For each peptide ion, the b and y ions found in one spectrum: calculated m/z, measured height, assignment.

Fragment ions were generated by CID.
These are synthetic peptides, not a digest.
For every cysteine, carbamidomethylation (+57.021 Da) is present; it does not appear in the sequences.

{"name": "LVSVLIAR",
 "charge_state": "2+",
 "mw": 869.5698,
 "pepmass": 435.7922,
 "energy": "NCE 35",
 "mz": [658.425, 213.160, 472.324, 359.240, 175.119, 399.260, 512.344, 571.393, 246.156, 300.192, 625.428, 329.716, 379.250, 696.465, 757.493],
 "I": [100, 34, 19, 14, 8, 7, 7, 6, 5, 4, 4, 3, 2, 2, 2],
 "ann": ["y6", "b2", "y4", "y3", "y1", "b4", "b5", "y5", "y2", "b3", "b6", "y6^2+", "y7^2+", "b7", "y7"]}

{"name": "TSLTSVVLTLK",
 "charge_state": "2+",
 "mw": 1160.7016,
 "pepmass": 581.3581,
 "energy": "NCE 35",
 "mz": [860.545, 759.497, 973.629, 573.397, 361.245, 474.329, 672.465, 403.219, 801.472, 487.318, 189.087, 688.388, 260.197, 302.171, 490.251, 589.319, 902.519, 1060.661],
 "I": [100, 79, 66, 62, 48, 38, 34, 27, 16, 14, 12, 11, 7, 7, 5, 4, 4, 4],
 "ann": ["y8", "y7", "y9", "y5", "y3", "y4", "y6", "b4", "b8", "y9^2+", "b2", "b7", "y2", "b3", "b5", "b6", "b9", "y10"]}

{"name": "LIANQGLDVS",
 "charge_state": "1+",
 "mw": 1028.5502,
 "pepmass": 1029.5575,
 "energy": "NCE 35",
 "mz": [924.515, 825.446, 803.389, 732.352, 710.420, 540.314, 618.309, 597.336],
 "I": [100, 35, 11, 10, 8, 6, 5, 3],
 "ann": ["b9", "b8", "y8", "y7", "b7", "b5", "y6", "b6"]}

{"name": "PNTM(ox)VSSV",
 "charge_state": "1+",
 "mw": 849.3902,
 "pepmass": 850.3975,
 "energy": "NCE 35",
 "mz": [559.254, 460.186, 646.286, 733.319, 313.151, 639.302, 538.254, 391.219, 753.345],
 "I": [100, 42, 39, 35, 16, 14, 8, 5, 2],
 "ann": ["b5", "b4", "b6", "b7", "b3", "y6", "y5", "y4", "y7"]}

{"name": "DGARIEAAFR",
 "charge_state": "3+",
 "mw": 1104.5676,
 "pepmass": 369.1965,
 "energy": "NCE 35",
 "mz": [467.267, 322.187, 464.262, 393.224, 357.182, 431.748, 495.778, 232.634, 173.056, 197.116, 642.321, 513.278, 244.093, 400.194, 593.304, 175.119, 257.143, 353.698, 466.235, 713.358, 297.156, 706.388],
 "I": [100, 90, 80, 61, 46, 41, 30, 20, 13, 13, 8, 7, 6, 6, 6, 5, 4, 4, 3, 3, 2, 2],
 "ann": ["y8^2+", "y2", "y4", "y3", "b7^2+", "y7^2+", "y9^2+", "y4^2+", "b2", "y3^2+", "b6", "b5", "b3", "b4", "y5", "y1", "b5^2+", "y6^2+", "b9^2+", "b7", "y5^2+", "y6"]}

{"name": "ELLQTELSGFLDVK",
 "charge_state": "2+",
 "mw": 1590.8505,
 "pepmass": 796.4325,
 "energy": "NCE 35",
 "mz": [765.414, 678.382, 1108.589, 878.498, 1349.731, 1007.541, 1236.647, 474.292, 243.134, 675.369, 1118.573, 361.208, 1346.684, 621.361, 714.367, 618.827, 731.911, 827.451, 246.181, 484.277, 914.483, 1445.752, 356.218, 439.753, 585.324, 971.504, 1231.657, 383.211, 504.274, 554.798, 1462.815],
 "I": [100, 76, 62, 60, 59, 46, 32, 30, 29, 22, 17, 16, 16, 14, 14, 11, 11, 11, 10, 10, 10, 8, 6, 6, 6, 5, 5, 3, 3, 3, 2],
 "ann": ["y7", "y6", "y10", "y8", "y12", "y9", "y11", "y4", "b2", "y12^2+", "b10", "y3", "b12", "y5", "b6", "y11^2+", "y13^2+", "b7", "y2", "b4", "b8", "b13", "b3", "y8^2+", "b5", "b9", "b11", "y7^2+", "y9^2+", "y10^2+", "y13"]}

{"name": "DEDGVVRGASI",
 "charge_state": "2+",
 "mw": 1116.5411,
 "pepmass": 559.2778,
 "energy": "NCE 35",
 "mz": [602.362, 899.422, 516.194, 493.731, 503.294, 873.479, 219.134, 771.363, 615.262, 986.454, 245.077, 758.452, 360.104, 437.243, 347.193, 417.125, 701.430, 450.215, 501.764, 828.385, 414.696, 290.171],
 "I": [100, 80, 60, 47, 42, 36, 35, 31, 21, 20, 16, 15, 12, 9, 8, 8, 7, 6, 4, 3, 2, 1],
 "ann": ["y6", "b9", "b5", "b10^2+", "y5", "y9", "y2", "b7", "b6", "b10", "b2", "y8", "b3", "y9^2+", "y4", "b4", "y7", "b9^2+", "y10^2+", "b8", "b8^2+", "y3"]}

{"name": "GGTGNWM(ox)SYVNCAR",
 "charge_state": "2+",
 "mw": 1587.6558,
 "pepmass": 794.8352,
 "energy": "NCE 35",
 "mz": [520.230, 869.393, 619.298, 1016.429, 601.758, 737.814, 1202.508, 766.324, 782.361, 970.372, 687.290, 1069.441, 1316.551, 406.187, 658.779, 720.277, 1183.484, 1414.551, 573.242, 273.119, 1343.514, 246.156, 387.162, 807.309],
 "I": [100, 87, 74, 72, 63, 46, 35, 30, 26, 24, 20, 20, 20, 17, 13, 13, 11, 11, 7, 4, 4, 2, 2, 2],
 "ann": ["y4", "y7", "y5", "y8", "y9^2+", "y12^2+", "y9", "y13^2+", "y6", "b9", "y11^2+", "b10", "y10", "y3", "y10^2+", "b7", "b11", "b13", "b6", "b4", "b12", "y2", "b5", "b8"]}

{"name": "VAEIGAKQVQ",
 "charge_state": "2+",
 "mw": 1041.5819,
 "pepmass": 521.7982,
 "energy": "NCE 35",
 "mz": [896.520, 630.357, 502.298, 413.239, 743.441, 300.155, 573.336, 797.452, 470.261, 436.745, 448.764, 472.264, 872.484, 541.298, 171.113, 669.393, 246.145, 399.229, 372.224, 374.203, 147.076, 943.521, 315.682],
 "I": [100, 91, 42, 29, 29, 26, 21, 20, 17, 16, 16, 15, 13, 11, 9, 9, 6, 6, 5, 5, 2, 2, 1],
 "ann": ["b9", "y6", "y4", "b4", "y7", "b3", "y5", "b8", "b5", "y8^2+", "b9^2+", "y9^2+", "y8", "b6", "b2", "b7", "y2", "b8^2+", "y7^2+", "y3", "y1", "y9", "y6^2+"]}

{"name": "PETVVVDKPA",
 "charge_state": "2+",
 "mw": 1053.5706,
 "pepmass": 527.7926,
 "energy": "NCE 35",
 "mz": [483.269, 828.483, 628.366, 868.477, 187.108, 427.219, 227.103, 430.230, 625.356, 727.435, 740.383, 328.150, 315.203, 479.266, 414.745, 434.742, 314.687, 957.525, 265.153, 364.221],
 "I": [100, 78, 72, 65, 46, 41, 39, 36, 35, 34, 33, 28, 24, 19, 14, 13, 8, 7, 2, 2],
 "ann": ["b9^2+", "y8", "y6", "b8", "y2", "b4", "b2", "y4", "b6", "y7", "b7", "b3", "y3", "y9^2+", "y8^2+", "b8^2+", "y6^2+", "y9", "y5^2+", "y7^2+"]}

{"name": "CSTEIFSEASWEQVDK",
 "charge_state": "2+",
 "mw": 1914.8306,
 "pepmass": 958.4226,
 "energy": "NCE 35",
 "mz": [1325.601, 1178.532, 891.421, 825.345, 618.309, 1091.500, 1438.685, 1025.424, 1427.578, 489.267, 591.244, 738.313, 962.458, 1112.456, 1654.705, 478.160, 719.846, 1298.536, 1555.637, 361.208, 1769.732, 834.891, 1755.807, 1668.775, 1567.728, 349.118, 546.254, 663.304, 784.367, 804.389, 878.407, 954.387, 481.733, 589.770],
 "I": [100, 69, 66, 33, 29, 24, 23, 21, 20, 14, 14, 12, 12, 10, 10, 9, 8, 8, 8, 7, 7, 6, 6, 5, 4, 2, 2, 2, 2, 2, 2, 2, 1, 1],
 "ann": ["y11", "y10", "y7", "b7", "y5", "y9", "y12", "b9", "b12", "y4", "b5", "b6", "y8", "b10", "b14", "b4", "y12^2+", "b11", "b13", "y3", "b15", "y14^2+", "y15", "y14", "y13", "b3", "y9^2+", "y11^2+", "y13^2+", "y6", "y15^2+", "b8", "y8^2+", "y10^2+"]}

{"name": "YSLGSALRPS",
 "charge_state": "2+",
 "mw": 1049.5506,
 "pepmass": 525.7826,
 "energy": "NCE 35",
 "mz": [687.378, 848.462, 800.462, 472.288, 203.103, 508.240, 543.325, 359.204, 630.357, 473.261, 251.103, 424.735, 400.735, 692.361, 421.208, 579.277, 887.495, 364.187, 444.251],
 "I": [100, 98, 53, 49, 45, 33, 31, 29, 29, 21, 17, 17, 15, 13, 12, 10, 7, 3, 3],
 "ann": ["y7", "b8", "y8", "y4", "y2", "b5", "y5", "y3", "y6", "b9^2+", "b2", "b8^2+", "y8^2+", "b7", "b4", "b6", "y9", "b3", "y9^2+"]}

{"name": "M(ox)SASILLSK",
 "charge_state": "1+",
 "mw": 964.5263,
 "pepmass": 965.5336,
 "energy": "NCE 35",
 "mz": [460.313, 619.312, 660.429, 732.396, 731.466, 819.428, 573.397, 347.229, 818.498, 506.228, 306.112, 393.144],
 "I": [100, 51, 50, 41, 34, 27, 26, 24, 16, 13, 8, 4],
 "ann": ["y4", "b6", "y6", "b7", "y7", "b8", "y5", "y3", "y8", "b5", "b3", "b4"]}

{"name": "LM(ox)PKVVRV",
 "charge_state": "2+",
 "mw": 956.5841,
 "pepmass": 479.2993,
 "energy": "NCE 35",
 "mz": [697.472, 349.240, 261.127, 243.641, 420.760, 422.757, 472.324, 373.256, 600.419],
 "I": [100, 24, 19, 7, 7, 7, 5, 3, 1],
 "ann": ["y6", "y6^2+", "b2", "b4^2+", "b7^2+", "y7^2+", "y4", "y3", "y5"]}